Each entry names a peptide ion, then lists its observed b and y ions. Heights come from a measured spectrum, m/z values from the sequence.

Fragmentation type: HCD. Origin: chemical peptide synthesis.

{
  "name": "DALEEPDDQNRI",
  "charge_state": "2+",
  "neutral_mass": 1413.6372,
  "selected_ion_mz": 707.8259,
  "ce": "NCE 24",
  "peaks": {"132.102": [1, "y_1"], "187.071": [14, "b_2"], "288.203": [2, "y_2"], "300.155": [28, "b_3"], "402.246": [3, "y_3"], "429.198": [35, "b_4"], "429.209": [35, "y_7^2+"], "493.731": [3, "y_8^2+"], "530.305": [3, "y_4"], "558.241": [21, "b_5"], "558.252": [21, "y_9^2+"], "614.794": [10, "y_10^2+"], "642.279": [1, "b_11^2+"], "645.331": [5, "y_5"], "650.312": [1, "y_11^2+"], "655.293": [1, "b_6"], "760.358": [3, "y_6"], "770.320": [1, "b_7"], "857.411": [100, "y_7"], "986.454": [31, "y_8"], "1013.406": [1, "b_9"], "1115.496": [19, "y_9"], "1127.449": [1, "b_10"], "1228.580": [1, "y_10"]}
}

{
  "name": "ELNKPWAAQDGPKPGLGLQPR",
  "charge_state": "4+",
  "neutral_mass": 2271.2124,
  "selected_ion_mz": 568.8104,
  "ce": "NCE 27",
  "peaks": {"175.119": [4, "y_1"], "243.134": [7, "b_2"], "243.140": [7, "b_4^2+"], "257.161": [3, "y_4^2+"], "272.172": [14, "y_2"], "285.672": [3, "y_5^2+"], "400.230": [17, "y_3"], "419.251": [6, "y_8^2+"], "454.921": [8, "y_13^3+"], "478.600": [4, "y_14^3+"], "502.279": [3, "y_15^3+"], "513.314": [3, "y_4"], "531.825": [8, "y_10^2+"], "560.335": [55, "y_11^2+"], "564.306": [6, "y_16^3+"], "570.336": [17, "y_5"], "596.657": [11, "y_17^3+"], "617.849": [100, "y_12^2+"], "639.355": [5, "y_18^3+"], "677.369": [20, "y_19^3+"], "681.878": [50, "y_13^2+"], "715.064": [3, "y_20^3+"], "717.397": [40, "y_14^2+"], "752.915": [12, "y_15^2+"], "768.404": [3, "b_6"], "837.494": [28, "y_8"], "839.441": [5, "b_7"], "845.955": [3, "y_16^2+"], "880.460": [2, "b_17^2+"], "894.481": [19, "y_17^2+"]}
}

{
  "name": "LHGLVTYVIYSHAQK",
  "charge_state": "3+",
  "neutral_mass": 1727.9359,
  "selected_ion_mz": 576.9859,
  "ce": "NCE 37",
  "peaks": {"147.113": [32, "y_1"], "251.150": [70, "b_2"], "275.171": [7, "y_2"], "308.172": [39, "b_3"], "346.208": [28, "y_3"], "367.185": [4, "y_6^2+"], "421.256": [16, "b_4"], "483.267": [37, "y_4"], "520.324": [41, "b_5"], "570.299": [73, "y_5"], "621.372": [35, "b_6"], "733.363": [100, "y_6"], "784.435": [54, "b_7"], "846.447": [75, "y_7"], "883.504": [31, "b_8"], "945.515": [17, "y_8"]}
}

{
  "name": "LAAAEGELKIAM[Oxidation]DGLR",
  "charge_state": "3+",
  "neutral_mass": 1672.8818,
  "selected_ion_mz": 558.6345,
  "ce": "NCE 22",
  "peaks": {"175.119": [1, "y_1"], "185.128": [23, "b_2"], "256.166": [8, "b_3"], "327.203": [3, "b_4"], "339.666": [1, "y_6^2+"], "345.224": [1, "y_3"], "442.248": [1, "b_9^2+"], "456.245": [4, "b_5"], "460.251": [2, "y_4"], "460.255": [2, "y_8^2+"], "498.790": [1, "b_10^2+"], "513.267": [1, "b_6"], "516.797": [3, "y_9^2+"], "581.318": [1, "y_10^2+"], "607.287": [1, "y_5"], "609.829": [21, "y_11^2+"], "665.340": [2, "b_13^2+"], "674.350": [21, "y_12^2+"], "678.324": [2, "y_6"], "709.869": [27, "y_13^2+"], "745.388": [100, "y_14^2+"], "755.393": [1, "b_8"], "780.906": [27, "y_15^2+"], "791.408": [1, "y_7"], "883.488": [1, "b_9"]}
}

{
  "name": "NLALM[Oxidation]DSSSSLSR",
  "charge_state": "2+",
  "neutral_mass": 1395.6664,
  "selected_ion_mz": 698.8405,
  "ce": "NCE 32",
  "peaks": {"175.119": [8, "y_1"], "228.134": [100, "b_2"], "262.151": [10, "y_2"], "299.171": [79, "b_3"], "375.235": [4, "y_3"], "412.255": [8, "b_4"], "462.267": [8, "y_4"], "493.216": [9, "y_9^2+"], "549.299": [13, "y_5"], "549.758": [9, "y_10^2+"], "559.291": [2, "b_5"], "585.277": [2, "y_11^2+"], "636.331": [21, "y_6"], "641.819": [2, "y_12^2+"], "723.363": [47, "y_7"], "838.390": [69, "y_8"], "848.382": [2, "b_8"], "985.425": [52, "y_9"], "1098.510": [36, "y_10"], "1169.547": [31, "y_11"]}
}

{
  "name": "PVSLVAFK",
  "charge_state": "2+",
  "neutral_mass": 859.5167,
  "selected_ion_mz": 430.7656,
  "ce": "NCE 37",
  "peaks": {"147.113": [100, "y_1"], "197.128": [35, "b_2"], "284.160": [34, "b_3"], "294.181": [90, "y_2"], "365.218": [67, "y_3"], "397.245": [19, "b_4"], "464.287": [35, "y_4"], "577.371": [11, "y_5"], "664.403": [44, "y_6"], "763.471": [25, "y_7"]}
}

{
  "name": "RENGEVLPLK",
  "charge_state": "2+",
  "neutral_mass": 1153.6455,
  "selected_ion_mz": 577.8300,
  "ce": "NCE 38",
  "peaks": {"147.113": [45, "y_1"], "260.197": [19, "y_2"], "293.633": [3, "b_5^2+"], "343.167": [3, "b_6^2+"], "357.250": [41, "y_3"], "400.194": [2, "b_3"], "457.215": [2, "b_4"], "470.334": [4, "y_4"], "586.258": [52, "b_5"], "685.326": [75, "b_6"], "798.410": [100, "b_7"], "895.463": [3, "b_8"], "1008.547": [10, "b_9"]}
}

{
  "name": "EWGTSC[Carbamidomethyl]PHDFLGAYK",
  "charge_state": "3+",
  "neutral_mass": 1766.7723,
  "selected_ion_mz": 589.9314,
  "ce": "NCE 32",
  "peaks": {"147.113": [36, "y_1"], "310.176": [38, "y_2"], "316.129": [5, "b_2"], "381.213": [8, "y_3"], "438.235": [28, "y_4"], "475.740": [42, "y_8^2+"], "524.267": [87, "y_9^2+"], "551.319": [12, "y_5"], "604.282": [26, "y_10^2+"], "647.798": [52, "y_11^2+"], "698.322": [13, "y_12^2+"], "698.387": [14, "y_6"], "726.832": [100, "y_13^2+"], "813.414": [34, "y_7"], "819.872": [3, "y_14^2+"], "950.473": [19, "y_8"], "1047.526": [83, "y_9"], "1207.556": [4, "y_10"], "1294.589": [4, "y_11"], "1458.611": [1, "b_13"]}
}

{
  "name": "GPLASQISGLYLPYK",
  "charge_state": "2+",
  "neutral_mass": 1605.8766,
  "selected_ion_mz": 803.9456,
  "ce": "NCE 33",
  "peaks": {"147.113": [11, "y_1"], "155.081": [48, "b_2"], "268.166": [36, "b_3"], "310.176": [15, "y_2"], "339.203": [17, "b_4"], "407.229": [100, "y_3"], "426.235": [6, "b_5"], "427.245": [1, "y_7^2+"], "520.313": [19, "y_4"], "527.303": [1, "y_9^2+"], "554.293": [4, "b_6"], "667.377": [4, "b_7"], "683.376": [8, "y_5"], "754.409": [2, "b_8"], "775.435": [2, "y_14^2+"], "796.460": [2, "y_6"], "811.431": [1, "b_9"], "853.482": [8, "y_7"], "924.515": [2, "b_10"], "940.514": [21, "y_8"], "1053.598": [13, "y_9"], "1087.578": [2, "b_11"], "1181.656": [5, "y_10"], "1200.662": [1, "b_12"], "1268.688": [15, "y_11"], "1339.726": [9, "y_12"], "1452.810": [2, "y_13"]}
}

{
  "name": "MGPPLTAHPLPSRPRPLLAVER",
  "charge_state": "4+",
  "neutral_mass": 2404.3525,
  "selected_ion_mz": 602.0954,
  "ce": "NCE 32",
  "peaks": {"175.119": [8, "y_1"], "189.069": [4, "b_2"], "286.122": [9, "b_3"], "294.179": [1, "y_5^2+"], "383.175": [1, "b_4"], "464.281": [1, "y_12^3+"], "474.267": [1, "y_4"], "496.259": [1, "b_5"], "525.825": [1, "y_9^2+"], "534.326": [8, "y_14^3+"], "580.013": [8, "y_15^3+"], "587.351": [1, "y_5"], "603.692": [8, "y_16^3+"], "637.374": [25, "y_17^3+"], "675.069": [19, "y_18^3+"], "695.917": [3, "y_12^2+"], "701.407": [3, "b_20^3+"], "707.420": [100, "y_19^3+"], "739.771": [14, "y_20^3+"], "744.421": [1, "b_21^3+"], "752.460": [1, "y_13^2+"], "758.778": [24, "y_21^3+"], "797.488": [2, "y_7"], "800.986": [14, "y_14^2+"], "869.515": [3, "y_15^2+"], "905.034": [1, "y_16^2+"], "955.558": [1, "y_17^2+"], "1012.100": [1, "y_18^2+"], "1051.606": [1, "b_20^2+"], "1060.626": [1, "y_19^2+"]}
}

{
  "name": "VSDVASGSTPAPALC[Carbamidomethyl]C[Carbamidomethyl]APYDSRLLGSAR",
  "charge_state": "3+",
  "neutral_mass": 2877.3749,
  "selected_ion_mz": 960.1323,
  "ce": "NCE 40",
  "peaks": {"175.119": [73, "y_1"], "187.108": [51, "b_2"], "246.156": [8, "y_2"], "302.135": [100, "b_3"], "390.210": [14, "y_4"], "430.259": [16, "y_8^2+"], "503.294": [10, "y_5"], "616.378": [16, "y_6"], "617.831": [11, "y_11^2+"], "653.349": [17, "y_12^2+"], "813.380": [13, "y_14^2+"], "859.511": [52, "y_8"], "953.967": [34, "y_17^2+"], "1038.012": [58, "y_19^2+"], "1160.562": [15, "y_22^2+"], "1239.597": [12, "y_24^2+"]}
}

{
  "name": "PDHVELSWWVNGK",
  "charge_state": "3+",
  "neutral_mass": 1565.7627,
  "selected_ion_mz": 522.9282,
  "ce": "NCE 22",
  "peaks": {"147.113": [12, "y_1"], "289.632": [12, "b_5^2+"], "302.166": [19, "y_5^2+"], "318.177": [22, "y_3"], "346.174": [19, "b_6^2+"], "389.690": [24, "b_7^2+"], "395.206": [32, "y_6^2+"], "417.246": [56, "y_4"], "438.722": [11, "y_7^2+"], "482.730": [20, "b_8^2+"], "495.264": [32, "y_8^2+"], "578.257": [19, "b_5"], "603.325": [100, "y_5"], "691.341": [26, "b_6"], "778.373": [40, "b_7"], "789.404": [33, "y_6"], "964.452": [20, "b_8"]}
}

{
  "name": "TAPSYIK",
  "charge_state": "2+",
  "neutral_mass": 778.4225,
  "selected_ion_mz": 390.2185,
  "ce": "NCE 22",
  "peaks": {"147.113": [2, "y_1"], "173.092": [34, "b_2"], "260.197": [2, "y_2"], "304.176": [100, "y_5^2+"], "339.695": [2, "y_6^2+"], "423.260": [2, "y_3"], "510.292": [4, "y_4"], "607.345": [80, "y_5"], "633.324": [1, "b_6"], "678.382": [2, "y_6"]}
}